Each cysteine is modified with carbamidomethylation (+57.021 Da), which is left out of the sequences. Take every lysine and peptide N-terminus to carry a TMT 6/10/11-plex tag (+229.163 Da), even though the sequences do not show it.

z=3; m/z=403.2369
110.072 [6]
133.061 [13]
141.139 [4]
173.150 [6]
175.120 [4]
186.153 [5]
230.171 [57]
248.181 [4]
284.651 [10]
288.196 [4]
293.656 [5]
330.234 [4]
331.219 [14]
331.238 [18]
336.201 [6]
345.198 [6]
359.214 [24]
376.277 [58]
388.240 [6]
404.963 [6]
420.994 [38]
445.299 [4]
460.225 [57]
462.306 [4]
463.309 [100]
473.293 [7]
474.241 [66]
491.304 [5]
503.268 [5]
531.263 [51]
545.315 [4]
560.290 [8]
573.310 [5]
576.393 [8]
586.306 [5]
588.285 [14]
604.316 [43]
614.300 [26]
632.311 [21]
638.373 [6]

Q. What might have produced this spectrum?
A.
1. EN(+0.98)GTLSK: near certain, 99%

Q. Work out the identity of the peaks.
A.
  463.309 y2
  474.241 b2
  376.277 y1
  230.171 tag ion
  531.263 b3
  604.316 a4
  614.300 b4-H2O
  359.214 b1
  632.311 b4
  331.219 a1
  576.393 y3
  503.268 a3
  445.299 y2-H2O

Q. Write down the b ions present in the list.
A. b1, b2, b3 and b4.

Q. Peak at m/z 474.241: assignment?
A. The m/z 474.241 peak is b2, meaning the first 2 residues (EN), charge 1+.